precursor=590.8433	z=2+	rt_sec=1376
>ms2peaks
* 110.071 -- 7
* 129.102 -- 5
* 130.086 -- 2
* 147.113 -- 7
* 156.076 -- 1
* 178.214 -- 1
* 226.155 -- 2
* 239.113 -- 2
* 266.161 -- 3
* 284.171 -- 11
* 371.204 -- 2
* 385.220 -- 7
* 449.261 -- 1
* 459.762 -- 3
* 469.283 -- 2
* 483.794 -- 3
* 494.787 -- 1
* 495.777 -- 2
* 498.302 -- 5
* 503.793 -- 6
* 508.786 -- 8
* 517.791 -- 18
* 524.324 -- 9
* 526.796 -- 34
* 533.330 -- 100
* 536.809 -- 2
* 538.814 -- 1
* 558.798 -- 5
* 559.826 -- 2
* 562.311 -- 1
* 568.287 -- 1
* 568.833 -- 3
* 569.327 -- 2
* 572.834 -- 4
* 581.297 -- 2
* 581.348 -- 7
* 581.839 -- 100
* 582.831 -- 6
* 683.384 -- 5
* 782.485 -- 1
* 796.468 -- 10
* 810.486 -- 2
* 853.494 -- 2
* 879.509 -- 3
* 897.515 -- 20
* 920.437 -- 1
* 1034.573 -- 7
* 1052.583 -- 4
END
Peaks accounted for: 147.113: y1 +K, 284.171: y2 +H, 385.220: y3 +T, 498.302: y4 +L, 810.486: y7 +QAI, 483.794: y8²⁺ +R, 533.330: y9²⁺ +V, 371.204: b3 +DVR, 683.384: b6 +QAI, 796.468: b7 +L, 897.515: b8 +T, 449.261: b8²⁺, 1034.573: b9 +H, 517.791: b9²⁺, 129.102: y1-H2O, 130.086: y1-NH3, 266.161: y2-H2O, 524.324: y9-H2O²⁺, 879.509: b8-H2O, 508.786: b9-H2O²⁺, 581.839: precursor-H2O²⁺, 239.113: int TH, 110.071: imm(H)
Possible identities: {"DVRQAILTHK": "firm"}
PTMs: none; Theoretical neutral mass: 1179.6724 Da; Error: -0.3 ppm; Share of listed intensity explained: 77%; Cleavages seen: 7 of 9; Precursor neutral mass: 1179.672 Da; Order not fixed by the main ion series: Q4-I6

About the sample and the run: Recorded for this sample: run type: standard. For these spectra the fragmentation method was HCD. The sample consists of synthetic peptides.